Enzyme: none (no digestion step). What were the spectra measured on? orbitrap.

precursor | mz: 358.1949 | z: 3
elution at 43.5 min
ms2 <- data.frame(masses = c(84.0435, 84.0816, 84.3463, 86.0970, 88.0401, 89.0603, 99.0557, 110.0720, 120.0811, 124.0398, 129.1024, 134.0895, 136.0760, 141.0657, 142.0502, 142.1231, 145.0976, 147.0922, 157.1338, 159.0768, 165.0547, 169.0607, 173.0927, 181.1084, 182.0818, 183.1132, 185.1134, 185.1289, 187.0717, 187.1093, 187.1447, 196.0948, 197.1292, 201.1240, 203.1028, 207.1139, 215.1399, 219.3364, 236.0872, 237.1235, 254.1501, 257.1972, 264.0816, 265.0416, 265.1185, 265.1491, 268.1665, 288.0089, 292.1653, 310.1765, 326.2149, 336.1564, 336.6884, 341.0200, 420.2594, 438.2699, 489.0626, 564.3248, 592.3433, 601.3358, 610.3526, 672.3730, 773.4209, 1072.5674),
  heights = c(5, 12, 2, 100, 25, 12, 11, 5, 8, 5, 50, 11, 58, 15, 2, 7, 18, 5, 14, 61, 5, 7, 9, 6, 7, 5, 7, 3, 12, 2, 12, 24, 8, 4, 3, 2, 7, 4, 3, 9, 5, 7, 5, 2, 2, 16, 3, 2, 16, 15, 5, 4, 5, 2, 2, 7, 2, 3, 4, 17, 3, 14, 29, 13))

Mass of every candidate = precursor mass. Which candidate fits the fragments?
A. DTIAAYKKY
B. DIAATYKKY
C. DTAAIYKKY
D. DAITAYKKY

Answer: D

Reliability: 99%
Assignments: 182.0818 = y1; 310.1765 = y2; 438.2699 = y3; 601.3358 = y4; 672.3730 = y5; 336.6884 = y5++; 773.4209 = y6; 187.0717 = b2; 292.1653 = y2-H2O; 420.2594 = y3-H2O; 169.0607 = b2-H2O; 88.0401 = a1; 159.0768 = a2; 1072.5674 = precursor; 145.0976 = internal TA-CO; 157.1338 = internal AI-CO; 173.0927 = internal TA; 185.1289 = internal AI; 187.1447 = internal IT-CO; 197.1292 = internal IT-H2O; 215.1399 = internal IT; 257.1972 = internal KK; 336.1564 = internal TAY; 84.0816 = imm. K-NH3; 86.0970 = imm. L/I; 136.0760 = imm. Y